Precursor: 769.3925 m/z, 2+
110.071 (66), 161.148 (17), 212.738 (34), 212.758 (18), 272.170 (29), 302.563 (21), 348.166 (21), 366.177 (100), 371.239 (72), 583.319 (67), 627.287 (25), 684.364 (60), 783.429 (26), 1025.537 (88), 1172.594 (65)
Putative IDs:
* LDHFNQVTPDVPR - near certain, 99%
Modified residues: none
Molecular formula: C68H104N20O21
Calculated mass: 1536.7685 Da
Explained intensity: 87%
Cleavages seen: 8 of 12
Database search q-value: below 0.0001
From protein: 3,4-dihydroxyphenylacetate 2,3-dioxygenase (hpaD, A0ACD4B909)
Neutral mass: 1536.770 Da
Residues the ladder does not order: L1-H3, P9-D10, P12-R13
Labelled peaks:
272.170 y2
371.239 y3
583.319 y5
684.364 y6
783.429 y7
1025.537 y9
1172.594 y10
366.177 b3
627.287 b5
348.166 b3-H2O
110.071 immonium H

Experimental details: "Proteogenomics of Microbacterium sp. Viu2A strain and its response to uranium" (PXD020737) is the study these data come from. The sample was taken from Microbacterium sp. Protease: trypsin. MS used: Q Exactive HF.